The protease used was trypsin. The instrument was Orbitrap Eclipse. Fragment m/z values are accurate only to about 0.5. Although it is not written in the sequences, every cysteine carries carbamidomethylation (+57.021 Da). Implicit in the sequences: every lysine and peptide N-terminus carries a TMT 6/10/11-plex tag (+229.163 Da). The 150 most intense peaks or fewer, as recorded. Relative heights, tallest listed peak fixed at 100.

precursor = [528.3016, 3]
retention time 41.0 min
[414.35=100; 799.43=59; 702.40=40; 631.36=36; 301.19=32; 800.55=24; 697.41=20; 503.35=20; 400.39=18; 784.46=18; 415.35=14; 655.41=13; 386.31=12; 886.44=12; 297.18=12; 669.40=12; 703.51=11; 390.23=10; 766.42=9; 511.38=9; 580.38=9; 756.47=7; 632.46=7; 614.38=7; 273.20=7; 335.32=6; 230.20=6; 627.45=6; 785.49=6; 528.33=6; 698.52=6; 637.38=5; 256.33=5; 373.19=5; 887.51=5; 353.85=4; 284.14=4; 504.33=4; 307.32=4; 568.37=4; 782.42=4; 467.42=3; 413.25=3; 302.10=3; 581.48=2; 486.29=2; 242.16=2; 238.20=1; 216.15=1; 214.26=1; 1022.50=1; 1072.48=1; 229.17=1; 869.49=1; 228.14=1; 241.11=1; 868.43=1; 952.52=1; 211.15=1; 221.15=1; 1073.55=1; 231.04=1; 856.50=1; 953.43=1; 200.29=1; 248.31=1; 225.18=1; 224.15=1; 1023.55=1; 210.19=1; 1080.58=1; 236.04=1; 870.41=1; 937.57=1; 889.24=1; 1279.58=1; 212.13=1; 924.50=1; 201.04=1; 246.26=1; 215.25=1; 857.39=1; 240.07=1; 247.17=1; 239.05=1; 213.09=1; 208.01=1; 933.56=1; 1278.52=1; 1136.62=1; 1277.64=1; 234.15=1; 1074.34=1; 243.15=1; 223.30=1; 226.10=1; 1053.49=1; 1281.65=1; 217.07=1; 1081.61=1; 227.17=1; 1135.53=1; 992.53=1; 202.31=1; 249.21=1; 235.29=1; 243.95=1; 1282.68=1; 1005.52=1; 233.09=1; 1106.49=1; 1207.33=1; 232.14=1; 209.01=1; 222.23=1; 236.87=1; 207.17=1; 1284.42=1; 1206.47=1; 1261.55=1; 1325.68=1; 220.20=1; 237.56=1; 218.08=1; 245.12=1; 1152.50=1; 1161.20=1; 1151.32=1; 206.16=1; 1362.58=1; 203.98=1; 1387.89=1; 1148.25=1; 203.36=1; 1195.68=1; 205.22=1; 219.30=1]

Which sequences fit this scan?
ALPWSPAQINTR
Est. probability: 99%

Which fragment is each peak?
  390.23 y3
  503.35 y4
  631.36 y5
  702.40 y6
  799.43 y7
  400.39 y7(2+)
  886.44 y8
  301.19 b1
  414.35 b2
  511.38 b3
  256.33 b3(2+)
  697.41 b4
  784.46 b5
  373.19 y3-NH3
  614.38 y5-NH3
  782.42 y7-NH3
  766.42 b5-H2O
  273.20 a1
  386.31 a2
  669.40 a4
  756.47 a5
  415.35 b2 M+1
  504.33 y4 M+1
  632.46 y5 M+1
  698.52 b4 M+1
  703.51 y6 M+1
  785.49 b5 M+1
  800.55 y7 M+1
  887.51 y8 M+1

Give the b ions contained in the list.
b1, b2, b3, b4 and b5.

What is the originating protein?
Pancreatic triacylglycerol lipase (Pnlip, Q6P8U6), residues 43 to 54; the same sequence is also encoded elsewhere (other genes: 1).

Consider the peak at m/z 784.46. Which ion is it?
At m/z 784.46: b5, corresponding to the first 5 residues (ALPWS), charge 1+.